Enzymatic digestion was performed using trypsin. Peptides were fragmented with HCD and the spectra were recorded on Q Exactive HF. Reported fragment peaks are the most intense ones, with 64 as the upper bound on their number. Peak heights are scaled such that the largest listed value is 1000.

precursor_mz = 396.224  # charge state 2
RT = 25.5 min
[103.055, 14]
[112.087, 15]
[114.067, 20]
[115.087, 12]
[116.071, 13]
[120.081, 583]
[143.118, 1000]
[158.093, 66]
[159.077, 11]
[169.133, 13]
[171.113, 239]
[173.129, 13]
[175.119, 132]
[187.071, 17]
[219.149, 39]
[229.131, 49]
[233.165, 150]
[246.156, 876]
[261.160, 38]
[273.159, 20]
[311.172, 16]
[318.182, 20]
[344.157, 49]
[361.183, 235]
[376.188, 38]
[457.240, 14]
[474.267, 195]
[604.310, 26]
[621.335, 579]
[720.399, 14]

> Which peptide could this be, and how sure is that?
AVFLDAR - almost certain

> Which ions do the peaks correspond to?
143.118 a_2, 246.156 y_2, 120.081 imm. F, 621.335 y_5, 171.113 b_2, 361.183 y_3, 474.267 y_4, 233.165 int(FL-CO), 175.119 y_1, 158.093 y_1-NH3, 229.131 y_2-NH3, 344.157 y_3-NH3, 261.160 int(FL), 376.188 int(FLD), 604.310 y_5-NH3, 318.182 b_3, 187.071 int(DA), 311.172 y_5^2+, 112.087 imm. R-NH3, 457.240 y_4-NH3, 720.399 y_6, 159.077 int(DA-CO)